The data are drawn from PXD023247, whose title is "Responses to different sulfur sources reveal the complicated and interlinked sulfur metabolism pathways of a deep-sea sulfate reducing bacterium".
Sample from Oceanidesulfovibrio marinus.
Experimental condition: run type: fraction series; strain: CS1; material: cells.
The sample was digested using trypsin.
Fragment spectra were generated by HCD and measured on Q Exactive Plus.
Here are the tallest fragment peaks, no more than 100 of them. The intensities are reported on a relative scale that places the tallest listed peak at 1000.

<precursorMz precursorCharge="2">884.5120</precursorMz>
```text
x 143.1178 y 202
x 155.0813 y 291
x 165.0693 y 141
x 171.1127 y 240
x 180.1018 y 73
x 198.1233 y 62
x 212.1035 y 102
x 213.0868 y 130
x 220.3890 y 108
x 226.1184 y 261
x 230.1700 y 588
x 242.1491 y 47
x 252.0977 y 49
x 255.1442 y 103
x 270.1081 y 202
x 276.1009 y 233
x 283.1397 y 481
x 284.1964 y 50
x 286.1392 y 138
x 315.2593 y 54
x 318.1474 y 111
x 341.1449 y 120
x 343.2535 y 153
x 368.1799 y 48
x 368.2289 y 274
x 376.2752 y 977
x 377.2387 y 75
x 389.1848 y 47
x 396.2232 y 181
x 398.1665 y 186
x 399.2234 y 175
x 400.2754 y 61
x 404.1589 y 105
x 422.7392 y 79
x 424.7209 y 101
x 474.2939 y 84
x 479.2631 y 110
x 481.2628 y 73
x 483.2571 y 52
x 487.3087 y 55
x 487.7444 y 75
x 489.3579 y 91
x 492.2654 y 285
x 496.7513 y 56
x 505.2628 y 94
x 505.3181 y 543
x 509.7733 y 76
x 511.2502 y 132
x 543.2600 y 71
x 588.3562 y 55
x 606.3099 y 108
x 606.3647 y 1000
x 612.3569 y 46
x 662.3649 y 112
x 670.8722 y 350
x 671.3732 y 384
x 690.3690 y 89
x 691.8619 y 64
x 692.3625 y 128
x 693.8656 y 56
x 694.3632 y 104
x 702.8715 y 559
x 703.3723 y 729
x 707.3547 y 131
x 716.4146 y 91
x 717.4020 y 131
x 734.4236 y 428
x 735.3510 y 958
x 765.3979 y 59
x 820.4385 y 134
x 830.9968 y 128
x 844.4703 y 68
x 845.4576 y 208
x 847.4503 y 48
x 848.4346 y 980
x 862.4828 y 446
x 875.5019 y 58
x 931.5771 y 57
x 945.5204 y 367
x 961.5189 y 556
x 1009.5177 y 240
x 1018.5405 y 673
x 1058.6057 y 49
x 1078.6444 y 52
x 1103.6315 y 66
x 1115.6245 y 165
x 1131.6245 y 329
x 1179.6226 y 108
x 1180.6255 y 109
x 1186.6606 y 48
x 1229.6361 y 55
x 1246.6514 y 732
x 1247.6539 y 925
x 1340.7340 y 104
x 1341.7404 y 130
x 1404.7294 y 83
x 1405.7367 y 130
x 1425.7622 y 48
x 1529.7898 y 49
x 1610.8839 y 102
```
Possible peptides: {"(tmt)-LMSEFGGTVQLK(tmt)": "fairly high"}
Theoretical neutral mass: 1767.0006 Da; Matched intensity: 11%; Cleavages seen: 6 of 11; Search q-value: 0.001; Residues whose order the peaks leave open: S3-E4, G6-Q10
Fragment ions: {"230.1700": "tag ion", "315.2593": "a1+", "343.2535": "b1+", "376.2752": "y1+", "474.2939": "b2+", "489.3579": "y2+", "690.3690": "b4+", "875.5019": "p-H2O++", "931.5771": "y7+", "1078.6444": "y8+", "1425.7622": "y11+"}
Apparently also in the isolation window: (tmt)-FDNEIIGIDPGAGIM(ox)QQTEK(tmt) (3+, m/z 884.13): b2+ 492.2654, y2+ 505.3181, b3+ 606.3099, y3+ 606.3647, y4+ 734.4236, b4+ 735.3510, b5+ 848.4346, y5+ 862.4828, b6+ 961.5189, y6+ 1009.5177, b7+ 1018.5405, b8+ 1131.6245, y8+ 1179.6226, b9+ 1246.6514, y11+ 1404.7294